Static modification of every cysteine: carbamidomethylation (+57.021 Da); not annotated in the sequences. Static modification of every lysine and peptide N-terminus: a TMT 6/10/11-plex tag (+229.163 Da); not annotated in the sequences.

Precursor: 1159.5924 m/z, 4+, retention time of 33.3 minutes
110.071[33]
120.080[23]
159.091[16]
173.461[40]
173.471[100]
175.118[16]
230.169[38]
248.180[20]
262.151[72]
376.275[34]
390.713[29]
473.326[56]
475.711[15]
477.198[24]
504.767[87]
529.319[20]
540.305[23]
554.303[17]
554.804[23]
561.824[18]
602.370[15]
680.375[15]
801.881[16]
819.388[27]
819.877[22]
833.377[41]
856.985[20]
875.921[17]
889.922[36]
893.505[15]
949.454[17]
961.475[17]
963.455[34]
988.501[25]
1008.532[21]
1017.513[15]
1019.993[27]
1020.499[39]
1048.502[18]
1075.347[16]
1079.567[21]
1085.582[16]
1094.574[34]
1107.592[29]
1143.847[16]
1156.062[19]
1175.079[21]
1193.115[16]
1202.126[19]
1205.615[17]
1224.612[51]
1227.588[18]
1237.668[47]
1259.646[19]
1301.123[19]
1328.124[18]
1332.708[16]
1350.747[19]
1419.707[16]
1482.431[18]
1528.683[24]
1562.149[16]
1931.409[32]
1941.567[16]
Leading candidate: FM(+15.99)NLYEAGGGDQHLFIGPVGVPTYDFTLIN(+0.98)GVINHEPK
Certainty: 0.85
Close rivals: none of these (0.15)
Mods: oxidation on M2 and deamidation on N30; Intensity explained: 38%; Bond coverage: 14 of 37; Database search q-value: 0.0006; Neutral mass: 4634.340 Da; Residues whose order the peaks leave open: F1-Q12, P18-G20, P22-L28, G31-H35
Assigned peaks: 376.275: y1, 473.326: y2, 602.370: y3, 561.824: y8^2, 1237.668: y9, 1350.747: y10, 1094.574: y17^2, 1528.683: b12, 833.377: b13^2, 889.922: b14^2, 963.455: b15^2, 1019.993: b16^2, 1048.502: b17^2, 1175.079: b20^2, 1224.612: b21^2, 1085.582: y17-H2O^2, 477.198: internal PTYD, 110.071: immonium H, 120.080: immonium F, 230.169: cleaved tag, 1020.499: b16^2+i

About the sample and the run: Taxonomy: Thermochaetoides thermophila. The sample: strain: CGMCC 3.17990; material: mycelium; medium: CCM medium; time: 3 days growth; temperature: 30, 50 and 55 °C mixed in one TMT set; fraction: 8. Proteins were proteolysed with trypsin. Run on Q Exactive Plus, fragmented with HCD.